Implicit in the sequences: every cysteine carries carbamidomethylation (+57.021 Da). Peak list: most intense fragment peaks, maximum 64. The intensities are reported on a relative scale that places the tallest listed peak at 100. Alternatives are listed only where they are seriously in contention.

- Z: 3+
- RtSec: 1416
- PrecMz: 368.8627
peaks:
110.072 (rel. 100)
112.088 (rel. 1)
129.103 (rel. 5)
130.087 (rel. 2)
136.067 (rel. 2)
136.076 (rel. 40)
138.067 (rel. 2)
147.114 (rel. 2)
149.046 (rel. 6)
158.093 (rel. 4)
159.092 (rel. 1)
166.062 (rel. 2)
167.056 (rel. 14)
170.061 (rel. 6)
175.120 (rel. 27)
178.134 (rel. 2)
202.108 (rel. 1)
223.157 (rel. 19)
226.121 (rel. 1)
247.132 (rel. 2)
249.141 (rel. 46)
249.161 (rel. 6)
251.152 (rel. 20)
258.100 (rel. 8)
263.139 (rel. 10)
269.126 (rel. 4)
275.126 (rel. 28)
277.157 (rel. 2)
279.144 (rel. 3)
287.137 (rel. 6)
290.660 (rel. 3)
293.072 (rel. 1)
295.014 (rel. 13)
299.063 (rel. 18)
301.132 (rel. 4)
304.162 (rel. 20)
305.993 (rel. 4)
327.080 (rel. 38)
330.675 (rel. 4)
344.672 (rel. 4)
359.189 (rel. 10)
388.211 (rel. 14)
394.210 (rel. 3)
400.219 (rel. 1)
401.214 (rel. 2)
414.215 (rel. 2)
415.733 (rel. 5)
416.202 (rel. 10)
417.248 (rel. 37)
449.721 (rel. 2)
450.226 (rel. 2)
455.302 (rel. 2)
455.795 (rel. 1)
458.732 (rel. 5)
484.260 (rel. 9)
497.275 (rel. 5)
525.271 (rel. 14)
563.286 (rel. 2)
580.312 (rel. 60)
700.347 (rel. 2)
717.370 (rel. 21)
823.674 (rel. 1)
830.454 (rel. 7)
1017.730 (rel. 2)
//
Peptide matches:
  HHLHYIER	99%
Modifications: none
Monoisotopic mass: 1103.5625 Da
Explained intensity: 70%
Cleavages seen: 7 of 7
From protein: Small ribosomal subunit protein uS5m (MRPS5, P82675)
Residues: 277-284
Organism: Homo sapiens
Stretches of unproven order: none
Ions assigned: {"Imm-H": 110.072, "Imm-R-NH3": 112.088, "Imm-Y": 136.076, "b2^2+": 138.067, "y1-NH3": 158.093, "y1": 175.120, "int. HL-CO": 223.157, "a2": 247.132, "int. YI-CO": 249.161, "int. HL": 251.152, "b4^2+": 263.139, "b2": 275.126, "int. YI": 277.157, "y2-NH3": 287.137, "y4^2+": 290.660, "int. HY": 301.132, "y2": 304.162, "b5^2+": 344.672, "y5^2+": 359.189, "b3": 388.211, "y3-NH3": 400.219, "b6^2+": 401.214, "int. LHY": 414.215, "y6^2+": 415.733, "y3": 417.248, "y7^2+": 484.260, "a4": 497.275, "b4": 525.271, "y4-NH3": 563.286, "y4": 580.312, "y5-NH3": 700.347, "y5": 717.370, "y6": 830.454}

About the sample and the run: In terms of species, the sample is from Homo sapiens. Fragmentation mode: HCD.